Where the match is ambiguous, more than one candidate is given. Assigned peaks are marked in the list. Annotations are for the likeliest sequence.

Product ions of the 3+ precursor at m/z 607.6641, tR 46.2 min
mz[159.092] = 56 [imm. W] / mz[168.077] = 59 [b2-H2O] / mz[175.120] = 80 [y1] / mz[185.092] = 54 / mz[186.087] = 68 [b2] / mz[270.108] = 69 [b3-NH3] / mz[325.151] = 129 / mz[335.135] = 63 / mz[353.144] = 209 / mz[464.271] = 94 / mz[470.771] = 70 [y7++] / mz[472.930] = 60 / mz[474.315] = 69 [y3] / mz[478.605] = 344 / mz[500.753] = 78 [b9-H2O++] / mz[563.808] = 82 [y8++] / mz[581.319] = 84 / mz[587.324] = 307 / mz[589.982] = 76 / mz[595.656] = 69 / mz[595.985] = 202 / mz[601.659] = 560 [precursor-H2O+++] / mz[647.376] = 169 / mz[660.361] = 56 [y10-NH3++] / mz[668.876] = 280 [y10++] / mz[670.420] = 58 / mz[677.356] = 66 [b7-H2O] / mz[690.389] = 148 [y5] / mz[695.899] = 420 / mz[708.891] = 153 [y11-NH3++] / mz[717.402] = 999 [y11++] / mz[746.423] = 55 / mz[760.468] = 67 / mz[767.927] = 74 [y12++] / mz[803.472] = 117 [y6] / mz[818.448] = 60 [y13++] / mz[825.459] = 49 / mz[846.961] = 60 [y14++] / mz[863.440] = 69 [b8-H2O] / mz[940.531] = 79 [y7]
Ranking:
#1 QGTTPPIWHLTDKK[Carbamyl]R (prob. 45%)
#2 QGTTPPIWHLTDK[Carbamyl]KR (prob. 40%)
Localization is not certain.

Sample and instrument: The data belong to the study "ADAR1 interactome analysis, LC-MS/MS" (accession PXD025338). The sample was sourced from Homo sapiens. Transduced HEK-293T cells lysed in 1% NP-40; anti-FLAG or anti-MYC immunoprecipitation, urea wash and 8 M urea elution; LC-MS/MS on Q Exactive, searched as human isoforms database. Experimental condition: strain: HEK-293T; material: cells. The proteins were cleaved with trypsin. Fragmentation was carried out by HCD, with Q Exactive as the instrument.